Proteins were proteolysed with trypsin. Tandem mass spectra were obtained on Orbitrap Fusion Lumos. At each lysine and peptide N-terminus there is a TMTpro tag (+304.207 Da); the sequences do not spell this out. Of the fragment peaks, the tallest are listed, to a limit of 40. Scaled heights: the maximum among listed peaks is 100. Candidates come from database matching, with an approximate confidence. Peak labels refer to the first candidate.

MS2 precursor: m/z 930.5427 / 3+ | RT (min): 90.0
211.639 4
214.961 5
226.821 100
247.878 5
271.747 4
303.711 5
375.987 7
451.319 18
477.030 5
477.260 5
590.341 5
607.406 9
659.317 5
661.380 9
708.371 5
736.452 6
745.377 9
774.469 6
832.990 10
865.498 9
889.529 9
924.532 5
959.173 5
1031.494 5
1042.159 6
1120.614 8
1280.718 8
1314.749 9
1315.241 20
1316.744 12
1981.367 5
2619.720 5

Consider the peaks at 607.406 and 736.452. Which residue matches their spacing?
Gap of 129.046 observed, consistent with residue mass 129.043 for glutamate (E).

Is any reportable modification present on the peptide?
No, none.

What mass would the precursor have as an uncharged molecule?
Multiplying (m/z − 1.00728) by 3 gives a neutral mass of 2788.606 Da.

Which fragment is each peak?
- y_1 +K, 451.319
- y_3 +GV, 607.406
- y_4 +E, 736.452
- y_5 +E, 865.498
- b_2 +GD, 477.260
- b_3 +L, 590.341
- b_4 +A, 661.380
- b_5 +L, 774.469
- b_10++, 832.990
- b_11++ +L, 889.529
- b_15++, 1120.614
- p-H2O+++, 924.532

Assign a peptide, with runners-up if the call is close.
GDLALEESLKLFEEGVK
Reliability: 99%